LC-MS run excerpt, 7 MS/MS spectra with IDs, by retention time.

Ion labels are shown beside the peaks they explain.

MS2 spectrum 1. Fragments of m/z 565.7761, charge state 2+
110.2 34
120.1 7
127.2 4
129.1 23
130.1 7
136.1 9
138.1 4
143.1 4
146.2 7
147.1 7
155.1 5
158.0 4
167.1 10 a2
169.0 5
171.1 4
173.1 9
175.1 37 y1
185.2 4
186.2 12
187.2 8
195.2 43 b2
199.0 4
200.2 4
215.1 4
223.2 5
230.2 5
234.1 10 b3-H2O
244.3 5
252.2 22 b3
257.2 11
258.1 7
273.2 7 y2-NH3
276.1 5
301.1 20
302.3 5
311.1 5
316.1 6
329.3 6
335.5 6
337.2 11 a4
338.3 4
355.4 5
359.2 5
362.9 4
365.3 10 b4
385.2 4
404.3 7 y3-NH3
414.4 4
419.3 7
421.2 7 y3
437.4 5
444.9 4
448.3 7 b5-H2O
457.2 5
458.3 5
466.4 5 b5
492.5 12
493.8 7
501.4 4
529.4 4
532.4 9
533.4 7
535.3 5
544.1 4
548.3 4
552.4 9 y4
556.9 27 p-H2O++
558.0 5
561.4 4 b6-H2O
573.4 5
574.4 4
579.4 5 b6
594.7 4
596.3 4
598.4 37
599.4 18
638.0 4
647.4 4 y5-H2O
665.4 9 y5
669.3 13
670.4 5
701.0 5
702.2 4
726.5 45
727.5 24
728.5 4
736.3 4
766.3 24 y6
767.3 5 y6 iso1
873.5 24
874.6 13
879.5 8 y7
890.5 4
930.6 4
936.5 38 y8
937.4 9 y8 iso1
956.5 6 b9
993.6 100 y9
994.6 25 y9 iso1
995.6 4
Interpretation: HGGITLMMDR
Assignment confidence: almost certain, 99%
Calculated monoisotopic mass: 1129.5372 Da
Measured neutral mass: 1129.538 Da

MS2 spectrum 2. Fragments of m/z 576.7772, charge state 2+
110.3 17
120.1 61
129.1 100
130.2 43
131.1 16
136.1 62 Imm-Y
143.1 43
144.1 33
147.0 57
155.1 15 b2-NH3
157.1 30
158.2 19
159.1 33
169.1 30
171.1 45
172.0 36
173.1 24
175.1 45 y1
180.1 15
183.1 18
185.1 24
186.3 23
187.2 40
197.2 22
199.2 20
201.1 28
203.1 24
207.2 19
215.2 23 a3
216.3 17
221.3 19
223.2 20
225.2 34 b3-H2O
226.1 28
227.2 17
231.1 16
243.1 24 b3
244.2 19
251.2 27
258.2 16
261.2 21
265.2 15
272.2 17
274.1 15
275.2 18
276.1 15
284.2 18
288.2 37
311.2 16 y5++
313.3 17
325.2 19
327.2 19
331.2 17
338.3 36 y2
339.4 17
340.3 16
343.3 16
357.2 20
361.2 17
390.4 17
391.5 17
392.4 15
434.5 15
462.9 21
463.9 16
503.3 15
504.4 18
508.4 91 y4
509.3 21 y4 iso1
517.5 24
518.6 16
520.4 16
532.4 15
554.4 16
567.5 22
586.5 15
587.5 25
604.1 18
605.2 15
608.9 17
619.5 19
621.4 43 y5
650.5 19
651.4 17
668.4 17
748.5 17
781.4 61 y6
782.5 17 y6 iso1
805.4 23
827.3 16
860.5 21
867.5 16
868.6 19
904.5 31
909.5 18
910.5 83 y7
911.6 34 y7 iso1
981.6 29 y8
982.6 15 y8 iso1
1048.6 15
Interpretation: NGAEC[Carbamidomethyl]IGLYR
Assignment confidence: almost certain, 99%
Calculated monoisotopic mass: 1151.5393 Da
Measured neutral mass: 1151.540 Da

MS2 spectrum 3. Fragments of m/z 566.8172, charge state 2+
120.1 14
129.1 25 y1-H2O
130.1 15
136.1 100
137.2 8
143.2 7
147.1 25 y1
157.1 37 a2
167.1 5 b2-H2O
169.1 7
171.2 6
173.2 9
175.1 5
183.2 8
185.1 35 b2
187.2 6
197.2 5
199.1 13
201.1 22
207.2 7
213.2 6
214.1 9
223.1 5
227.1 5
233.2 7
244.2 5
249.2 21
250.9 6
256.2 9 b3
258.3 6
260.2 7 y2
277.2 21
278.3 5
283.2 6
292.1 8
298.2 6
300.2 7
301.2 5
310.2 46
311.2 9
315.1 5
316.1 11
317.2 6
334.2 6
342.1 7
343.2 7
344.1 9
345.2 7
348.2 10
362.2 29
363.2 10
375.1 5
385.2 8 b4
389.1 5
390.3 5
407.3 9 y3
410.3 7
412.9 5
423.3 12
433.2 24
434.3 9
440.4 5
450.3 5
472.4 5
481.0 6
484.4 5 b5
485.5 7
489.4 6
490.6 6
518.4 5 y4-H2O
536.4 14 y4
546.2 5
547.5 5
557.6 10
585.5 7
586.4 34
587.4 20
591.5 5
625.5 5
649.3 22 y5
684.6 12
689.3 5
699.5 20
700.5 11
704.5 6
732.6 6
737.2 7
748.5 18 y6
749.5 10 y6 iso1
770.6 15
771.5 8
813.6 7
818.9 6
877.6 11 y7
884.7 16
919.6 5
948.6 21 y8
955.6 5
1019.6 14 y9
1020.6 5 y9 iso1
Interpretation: LAAEVLEM[Oxidation]IK
Assignment confidence: almost certain, 99%
Calculated monoisotopic mass: 1131.6209 Da
Measured neutral mass: 1131.620 Da

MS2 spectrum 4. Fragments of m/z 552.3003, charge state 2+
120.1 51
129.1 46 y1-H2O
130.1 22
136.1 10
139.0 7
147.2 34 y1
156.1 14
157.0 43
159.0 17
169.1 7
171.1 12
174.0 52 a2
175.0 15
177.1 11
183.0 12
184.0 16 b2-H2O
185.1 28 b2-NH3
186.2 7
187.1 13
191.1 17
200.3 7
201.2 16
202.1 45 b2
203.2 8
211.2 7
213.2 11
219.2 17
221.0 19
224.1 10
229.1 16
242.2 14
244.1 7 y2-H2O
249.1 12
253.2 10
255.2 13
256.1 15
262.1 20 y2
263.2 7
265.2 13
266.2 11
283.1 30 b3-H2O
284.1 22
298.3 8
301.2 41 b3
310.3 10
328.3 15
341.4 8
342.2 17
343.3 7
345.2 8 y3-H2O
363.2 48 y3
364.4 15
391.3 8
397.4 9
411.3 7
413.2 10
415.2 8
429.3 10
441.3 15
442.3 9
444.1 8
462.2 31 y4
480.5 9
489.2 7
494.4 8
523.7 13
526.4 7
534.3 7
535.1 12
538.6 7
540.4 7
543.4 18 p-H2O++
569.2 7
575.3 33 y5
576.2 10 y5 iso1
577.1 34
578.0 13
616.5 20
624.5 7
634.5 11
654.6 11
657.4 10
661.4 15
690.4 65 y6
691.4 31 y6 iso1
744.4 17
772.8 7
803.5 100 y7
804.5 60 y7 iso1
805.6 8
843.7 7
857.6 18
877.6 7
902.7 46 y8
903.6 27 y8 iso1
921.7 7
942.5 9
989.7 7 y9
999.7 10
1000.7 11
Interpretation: NSVIDLVTDK
Assignment confidence: almost certain, 99%
Calculated monoisotopic mass: 1102.5870 Da
Measured neutral mass: 1102.586 Da

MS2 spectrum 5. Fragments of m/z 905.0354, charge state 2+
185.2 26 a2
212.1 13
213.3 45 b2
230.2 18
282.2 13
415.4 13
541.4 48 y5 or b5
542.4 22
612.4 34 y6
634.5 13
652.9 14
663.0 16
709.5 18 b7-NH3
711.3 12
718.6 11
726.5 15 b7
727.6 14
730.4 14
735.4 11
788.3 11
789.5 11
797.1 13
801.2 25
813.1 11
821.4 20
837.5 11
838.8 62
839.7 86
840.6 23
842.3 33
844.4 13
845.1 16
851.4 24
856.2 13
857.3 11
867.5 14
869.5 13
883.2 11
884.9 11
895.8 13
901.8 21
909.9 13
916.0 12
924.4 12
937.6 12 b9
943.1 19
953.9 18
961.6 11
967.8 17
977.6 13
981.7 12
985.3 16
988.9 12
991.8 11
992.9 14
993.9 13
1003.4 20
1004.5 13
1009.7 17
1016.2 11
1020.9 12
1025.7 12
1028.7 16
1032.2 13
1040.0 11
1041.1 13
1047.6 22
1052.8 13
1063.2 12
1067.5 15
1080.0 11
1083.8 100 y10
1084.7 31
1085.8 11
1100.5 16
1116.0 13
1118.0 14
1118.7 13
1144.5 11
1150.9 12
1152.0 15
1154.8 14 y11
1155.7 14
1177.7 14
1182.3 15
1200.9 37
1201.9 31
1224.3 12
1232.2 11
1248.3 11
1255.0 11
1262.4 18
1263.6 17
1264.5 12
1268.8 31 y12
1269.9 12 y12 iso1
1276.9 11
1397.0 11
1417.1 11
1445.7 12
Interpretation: VLVTQNAPNFIAPAILK
Assignment confidence: almost certain, 99%
Calculated monoisotopic mass: 1808.0560 Da
Measured neutral mass: 1808.056 Da

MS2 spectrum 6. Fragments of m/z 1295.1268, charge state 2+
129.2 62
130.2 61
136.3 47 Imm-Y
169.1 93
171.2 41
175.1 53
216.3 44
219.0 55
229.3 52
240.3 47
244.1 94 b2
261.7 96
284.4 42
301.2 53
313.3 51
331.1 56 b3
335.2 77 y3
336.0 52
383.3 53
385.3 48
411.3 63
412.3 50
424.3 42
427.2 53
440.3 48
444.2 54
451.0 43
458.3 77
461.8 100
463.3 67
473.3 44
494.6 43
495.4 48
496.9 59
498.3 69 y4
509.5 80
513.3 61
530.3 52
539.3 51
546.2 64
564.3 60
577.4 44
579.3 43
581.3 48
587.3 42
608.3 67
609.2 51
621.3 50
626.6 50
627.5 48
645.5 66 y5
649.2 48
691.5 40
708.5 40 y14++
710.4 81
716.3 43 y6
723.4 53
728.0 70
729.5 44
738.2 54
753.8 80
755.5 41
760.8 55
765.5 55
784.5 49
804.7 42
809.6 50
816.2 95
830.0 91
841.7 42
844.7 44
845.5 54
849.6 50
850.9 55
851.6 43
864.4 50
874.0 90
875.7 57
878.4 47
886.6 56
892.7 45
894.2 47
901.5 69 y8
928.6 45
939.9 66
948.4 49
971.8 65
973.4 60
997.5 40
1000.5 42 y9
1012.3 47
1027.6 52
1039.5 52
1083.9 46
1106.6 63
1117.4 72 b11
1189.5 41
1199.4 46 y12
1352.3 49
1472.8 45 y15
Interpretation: NESVTILTATSGDTGAAVANAFYGMK
Assignment confidence: almost certain, 99%
Calculated monoisotopic mass: 2588.2428 Da
Measured neutral mass: 2588.239 Da

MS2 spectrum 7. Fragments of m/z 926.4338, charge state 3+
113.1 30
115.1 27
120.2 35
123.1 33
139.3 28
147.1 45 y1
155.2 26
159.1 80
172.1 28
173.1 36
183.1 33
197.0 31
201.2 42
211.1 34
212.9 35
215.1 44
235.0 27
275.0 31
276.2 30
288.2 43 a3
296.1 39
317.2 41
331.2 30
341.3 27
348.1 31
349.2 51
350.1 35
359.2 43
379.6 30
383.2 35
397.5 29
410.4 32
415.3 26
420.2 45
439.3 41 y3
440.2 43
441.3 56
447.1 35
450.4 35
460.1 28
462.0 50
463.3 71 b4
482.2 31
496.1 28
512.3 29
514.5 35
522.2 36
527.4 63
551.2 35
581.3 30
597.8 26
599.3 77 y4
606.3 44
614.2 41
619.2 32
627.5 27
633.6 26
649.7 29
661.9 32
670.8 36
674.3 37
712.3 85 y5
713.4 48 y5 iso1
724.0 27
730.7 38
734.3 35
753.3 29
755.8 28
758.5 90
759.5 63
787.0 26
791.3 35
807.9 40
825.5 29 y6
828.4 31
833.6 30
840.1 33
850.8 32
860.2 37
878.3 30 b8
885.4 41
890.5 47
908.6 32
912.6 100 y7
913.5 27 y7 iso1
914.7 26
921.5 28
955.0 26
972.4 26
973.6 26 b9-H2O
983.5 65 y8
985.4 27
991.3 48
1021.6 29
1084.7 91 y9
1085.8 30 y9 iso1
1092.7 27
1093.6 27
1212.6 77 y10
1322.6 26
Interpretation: SDLM[Oxidation]GEQTILC[Carbamidomethyl]GMLQTASLLC[Carbamidomethyl]YEK
Assignment confidence: almost certain, 98%
Calculated monoisotopic mass: 2776.2792 Da
Measured neutral mass: 2776.280 Da

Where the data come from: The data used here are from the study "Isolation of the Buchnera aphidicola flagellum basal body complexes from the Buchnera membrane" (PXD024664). The origin of the sample is Buchnera aphidicola str. APS (Acyrthosiphon pisum). Experimental condition: strain: APS (symbiont of Acyrthosiphon pisum); material: Buchnera cells isolated from pea aphids; host: Acyrthosiphon pisum line LSR1, 4th instar. Protease: trypsin. Acquisition was done on Orbitrap Fusion. Expect fragment mass errors of up to 0.5 m/z.